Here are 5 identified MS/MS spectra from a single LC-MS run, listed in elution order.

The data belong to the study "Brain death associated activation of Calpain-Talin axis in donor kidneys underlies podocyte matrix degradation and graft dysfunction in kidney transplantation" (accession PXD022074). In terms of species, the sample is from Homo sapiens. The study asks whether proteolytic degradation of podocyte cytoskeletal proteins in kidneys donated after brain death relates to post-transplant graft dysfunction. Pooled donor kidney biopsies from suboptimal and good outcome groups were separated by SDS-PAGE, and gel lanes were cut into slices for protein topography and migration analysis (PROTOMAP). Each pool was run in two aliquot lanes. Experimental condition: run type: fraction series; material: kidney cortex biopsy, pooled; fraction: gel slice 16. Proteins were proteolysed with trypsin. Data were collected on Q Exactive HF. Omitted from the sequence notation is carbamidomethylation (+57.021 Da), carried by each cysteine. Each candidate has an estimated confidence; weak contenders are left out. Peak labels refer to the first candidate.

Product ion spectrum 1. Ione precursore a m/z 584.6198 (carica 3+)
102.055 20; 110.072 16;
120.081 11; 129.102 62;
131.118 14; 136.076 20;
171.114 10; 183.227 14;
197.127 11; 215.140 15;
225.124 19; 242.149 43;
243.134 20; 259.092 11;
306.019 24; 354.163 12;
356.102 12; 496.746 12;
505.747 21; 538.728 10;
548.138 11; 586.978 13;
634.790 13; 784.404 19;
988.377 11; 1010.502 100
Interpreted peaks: y8²⁺ at 505.747, y10²⁺ at 634.790, b2 at 242.149, y2-H2O at 243.134, y8-H2O²⁺ at 496.746, b2-NH3 at 225.124, b3-NH3 at 354.163, int(EE) at 259.092, E immonium at 102.055, H immonium at 110.072
Putative IDs:
1) IQELEEPEERHTEL [0.90]
Precursor error: +0.1 ppm

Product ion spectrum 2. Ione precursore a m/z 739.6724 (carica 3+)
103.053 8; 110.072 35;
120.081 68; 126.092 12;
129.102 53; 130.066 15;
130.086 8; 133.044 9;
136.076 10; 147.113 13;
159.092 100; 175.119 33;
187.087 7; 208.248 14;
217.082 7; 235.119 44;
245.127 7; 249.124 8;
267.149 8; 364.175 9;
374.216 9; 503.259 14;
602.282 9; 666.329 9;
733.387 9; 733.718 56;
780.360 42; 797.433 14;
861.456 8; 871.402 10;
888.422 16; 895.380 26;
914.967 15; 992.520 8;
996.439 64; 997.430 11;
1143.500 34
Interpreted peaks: y1 at 175.119, y3 at 374.216, y4 at 503.259, y5 at 666.329, y6 at 780.360, y7 at 895.380, y8 at 996.439, y9 at 1143.500, b8 at 888.422, b8-NH3 at 871.402, b10-H2O²⁺ at 602.282, int(TD) at 217.082, int(FT) at 249.124, F immonium at 120.081, C(cam) immonium at 133.044, Y immonium at 136.076, W immonium at 159.092
Putative IDs:
1) QAVKETCAWFTDNYEQAR [0.99]
Precursor error: -0.1 ppm

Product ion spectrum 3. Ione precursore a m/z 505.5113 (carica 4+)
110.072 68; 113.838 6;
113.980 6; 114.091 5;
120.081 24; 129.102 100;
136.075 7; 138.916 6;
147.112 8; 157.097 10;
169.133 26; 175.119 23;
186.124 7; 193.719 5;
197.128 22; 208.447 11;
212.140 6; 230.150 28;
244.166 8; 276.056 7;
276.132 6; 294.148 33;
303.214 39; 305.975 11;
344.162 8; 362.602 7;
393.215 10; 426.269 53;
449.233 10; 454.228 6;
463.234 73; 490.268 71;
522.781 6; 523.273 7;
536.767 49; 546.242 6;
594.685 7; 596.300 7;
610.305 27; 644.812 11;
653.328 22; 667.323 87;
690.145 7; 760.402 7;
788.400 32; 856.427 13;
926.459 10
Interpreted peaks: y1 at 147.112, y2 at 294.148, y3 at 393.215, y4 at 490.268, b7 at 788.400, b8²⁺ at 463.234, b9²⁺ at 536.767, b10²⁺ at 610.305, b11²⁺ at 667.323, y1-H2O at 129.102, y2-CH4SO at 230.150, y4-CH4SO at 426.269, b8-H2O²⁺ at 454.228, a7 at 760.402, int(PV-CO) at 169.133, int(PV) at 197.128, int(FAG) at 276.132, int(PVM(+15.99)) at 344.162, int(HFFN) at 546.242, H immonium at 110.072, F immonium at 120.081
Putative IDs:
1) QDRFAGLHFFNPVPVM(+15.99)K [0.99]
Precursor error: -1.8 ppm

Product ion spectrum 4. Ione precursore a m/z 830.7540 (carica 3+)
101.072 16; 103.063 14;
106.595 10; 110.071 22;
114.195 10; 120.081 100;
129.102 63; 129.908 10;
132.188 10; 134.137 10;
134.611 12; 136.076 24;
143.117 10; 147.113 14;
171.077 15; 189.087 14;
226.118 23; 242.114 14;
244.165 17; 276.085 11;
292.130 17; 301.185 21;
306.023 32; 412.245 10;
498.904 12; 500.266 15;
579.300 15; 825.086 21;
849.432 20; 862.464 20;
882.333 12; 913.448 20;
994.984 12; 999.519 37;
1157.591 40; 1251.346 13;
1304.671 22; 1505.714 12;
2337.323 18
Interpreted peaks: y1 at 147.113, y2 at 244.165, y3 at 301.185, y8 at 862.464, y9 at 999.519, y9²⁺ at 500.266, y11 at 1157.591, y11²⁺ at 579.300, y12 at 1304.671, y15²⁺ at 849.432, y17²⁺ at 994.984, b2 at 189.087, y1-H2O at 129.102, b2-H2O at 171.077, b3-H2O at 242.114, parent-NH3³⁺ at 825.086, int(YQ) at 292.130, Q immonium at 101.072, H immonium at 110.071, F immonium at 120.081, Y immonium at 136.076
Putative IDs:
1) STANKYQVFFFGTHETAFLGPK [0.90]
Precursor error: +0.9 ppm

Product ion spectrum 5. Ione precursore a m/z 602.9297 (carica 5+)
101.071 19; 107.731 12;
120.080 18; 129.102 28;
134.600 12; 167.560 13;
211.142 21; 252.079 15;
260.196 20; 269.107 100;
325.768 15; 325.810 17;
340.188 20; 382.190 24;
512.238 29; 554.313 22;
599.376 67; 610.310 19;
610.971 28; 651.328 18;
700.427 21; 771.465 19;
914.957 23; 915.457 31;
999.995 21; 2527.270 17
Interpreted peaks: y2 at 260.196, y5 at 599.376, y6 at 700.427, y7 at 771.465, b2 at 269.107, b3 at 382.190, b16²⁺ at 914.957, b16³⁺ at 610.310, b18²⁺ at 999.995, y1-H2O at 129.102, int(LP) at 211.142, int(PLE) at 340.188, int(PGLED) at 512.238, Q immonium at 101.071, b16²⁺ isotope at 915.457
Putative IDs:
1) MHITDMKLPHLPGLEDLGIQATPLELK [0.90]
Precursor error: +3.0 ppm